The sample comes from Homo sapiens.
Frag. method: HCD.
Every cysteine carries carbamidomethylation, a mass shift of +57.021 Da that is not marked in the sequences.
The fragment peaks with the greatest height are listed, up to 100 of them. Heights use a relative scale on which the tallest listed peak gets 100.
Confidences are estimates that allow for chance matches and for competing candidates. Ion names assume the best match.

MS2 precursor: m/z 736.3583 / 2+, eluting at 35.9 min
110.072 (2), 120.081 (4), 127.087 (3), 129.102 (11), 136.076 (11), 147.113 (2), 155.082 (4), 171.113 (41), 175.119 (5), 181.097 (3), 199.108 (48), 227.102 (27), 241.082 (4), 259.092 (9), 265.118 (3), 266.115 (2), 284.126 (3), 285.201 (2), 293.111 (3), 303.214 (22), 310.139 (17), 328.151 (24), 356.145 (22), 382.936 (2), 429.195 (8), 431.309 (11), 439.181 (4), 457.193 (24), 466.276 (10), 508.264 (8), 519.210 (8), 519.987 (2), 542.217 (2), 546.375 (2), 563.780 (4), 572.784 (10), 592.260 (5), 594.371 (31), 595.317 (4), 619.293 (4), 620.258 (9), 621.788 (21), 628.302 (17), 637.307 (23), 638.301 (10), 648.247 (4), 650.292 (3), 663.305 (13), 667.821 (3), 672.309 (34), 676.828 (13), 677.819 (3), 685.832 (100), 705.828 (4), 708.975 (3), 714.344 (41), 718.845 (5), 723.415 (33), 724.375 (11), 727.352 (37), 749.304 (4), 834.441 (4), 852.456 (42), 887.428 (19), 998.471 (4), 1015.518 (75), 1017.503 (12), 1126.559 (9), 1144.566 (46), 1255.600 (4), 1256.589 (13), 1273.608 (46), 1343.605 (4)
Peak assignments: y1 at 147.113, y2 at 303.214, y3 at 431.309, y4 at 594.371, y5 at 723.415, y6 at 852.456, y7 at 1015.518, y7(2+) at 508.264, y8 at 1144.566, y8(2+) at 572.784, y9 at 1273.608, y9(2+) at 637.307, y10(2+) at 685.832, b2 at 199.108, b3 at 328.151, b4 at 457.193, b5 at 620.258, b6 at 749.304, b10(2+) at 663.305, y1-H2O at 129.102, y2-H2O at 285.201, y6-H2O at 834.441, y8-H2O at 1126.559, y8-H2O(2+) at 563.780, y9-H2O at 1255.600, y9-NH3 at 1256.589, y9-H2O(2+) at 628.302, y10-H2O(2+) at 676.828, b2-H2O at 181.097, b3-H2O at 310.139, b4-H2O at 439.181, a2 at 171.113, a4 at 429.195, a5 at 592.260, precursor-H2O(2+) at 727.352, internal-PE at 227.102, internal-EE-H2O at 241.082, internal-EE at 259.092, internal-EY-CO at 265.118, internal-EY at 293.111, internal-PEE at 356.145, internal-PEEY at 519.210, internal-PEEYE at 648.247, imm(Y) at 136.076
Match: TPEEYEEYKRK
Est. probability: 99%
Mods: none | Protein: Protein FAM221A (FAM221A, A4D161) | Organism: Homo sapiens | Observed mass: 1470.702 Da | Residues whose order the peaks leave open: none